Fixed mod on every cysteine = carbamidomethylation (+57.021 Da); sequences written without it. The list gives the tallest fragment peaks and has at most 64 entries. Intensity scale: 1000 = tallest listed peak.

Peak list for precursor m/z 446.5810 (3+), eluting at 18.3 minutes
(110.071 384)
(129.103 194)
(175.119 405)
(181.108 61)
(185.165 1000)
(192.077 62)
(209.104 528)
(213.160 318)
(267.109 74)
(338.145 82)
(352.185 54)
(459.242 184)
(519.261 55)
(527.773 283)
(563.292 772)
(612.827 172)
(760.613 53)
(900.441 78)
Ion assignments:
175.119,y1 +R
459.242,y7++
527.773,y8++ +H
352.185,y8+++
563.292,y9++ +A
612.827,y10++ +V
213.160,b2 +LV
519.261,y8-NH3++
185.165,a2
181.108,int AH-CO
209.104,int AH
267.109,int HE
338.145,int AHE
110.071,immonium H
First choice: LVAHETENLRR
Conf.: 0.99
Elemental formula: C56H96N20O18; Calculated monoisotopic mass: 1336.7211 Da; Neutral mass: 1336.721 Da; Residues the ladder does not order: E5-R10

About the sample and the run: The analysed material came from Microbacterium sp. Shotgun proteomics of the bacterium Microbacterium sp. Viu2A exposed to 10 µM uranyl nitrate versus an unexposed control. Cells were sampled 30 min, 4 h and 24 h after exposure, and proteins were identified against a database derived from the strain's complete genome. Enzymatic digestion was performed using trypsin. Instrument | Q Exactive HF.